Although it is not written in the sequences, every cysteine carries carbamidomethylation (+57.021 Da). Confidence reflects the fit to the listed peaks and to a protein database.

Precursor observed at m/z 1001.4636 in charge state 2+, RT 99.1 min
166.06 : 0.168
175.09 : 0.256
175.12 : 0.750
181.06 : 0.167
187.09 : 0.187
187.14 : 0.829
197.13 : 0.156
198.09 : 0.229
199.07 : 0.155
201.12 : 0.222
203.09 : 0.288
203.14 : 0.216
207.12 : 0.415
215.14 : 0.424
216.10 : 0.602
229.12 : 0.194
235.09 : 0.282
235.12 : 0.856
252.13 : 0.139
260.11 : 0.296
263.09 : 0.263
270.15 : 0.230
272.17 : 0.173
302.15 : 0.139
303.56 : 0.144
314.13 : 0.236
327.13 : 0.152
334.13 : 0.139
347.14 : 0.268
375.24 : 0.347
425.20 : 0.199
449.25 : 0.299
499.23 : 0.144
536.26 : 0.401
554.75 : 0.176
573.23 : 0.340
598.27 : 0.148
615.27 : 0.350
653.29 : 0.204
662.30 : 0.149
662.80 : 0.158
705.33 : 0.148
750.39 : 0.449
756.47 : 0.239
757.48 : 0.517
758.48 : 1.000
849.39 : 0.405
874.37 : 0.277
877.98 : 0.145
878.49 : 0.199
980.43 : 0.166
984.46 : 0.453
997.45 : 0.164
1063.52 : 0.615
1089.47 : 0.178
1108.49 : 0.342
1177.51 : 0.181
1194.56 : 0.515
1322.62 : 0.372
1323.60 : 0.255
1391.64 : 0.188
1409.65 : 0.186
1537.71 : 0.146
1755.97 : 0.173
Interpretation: TLPHPGFPTDMQSQMMAL, 0.99
Mods: none | Formula: C87H136N22O26S3 | Monoisotopic mass: 2000.9158 Da | Explained intensity: 35% | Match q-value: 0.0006 | Species: Staphylococcus aureus | Cleavage: one end was not made by the enzyme
Peak assignments:
a2 187.14
b2-18 197.13
y2 203.14
b2 215.14
internal PGF 302.15
internal PTD 314.13
internal MMA 334.13
internal MQS 347.14
b4 449.25
internal PHPGF 536.26
internal PTDMQ 573.23
internal PGFPTD 615.27
y6-18 662.30
b13(2+) 705.33
b7 750.39
b10 1063.52
b11 1194.56
b12 1322.62
b13-18 1391.64
b13 1409.65
b14 1537.71

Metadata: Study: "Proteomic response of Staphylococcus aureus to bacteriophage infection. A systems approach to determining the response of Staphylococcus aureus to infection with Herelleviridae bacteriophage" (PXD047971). The sample analysed here came from Staphylococcus aureus. Recorded for this sample: strain: SA191REV (sequence type 239); material: cells; medium: LB. Proteins were proteolysed with trypsin. Spectrometer: Q Exactive HF.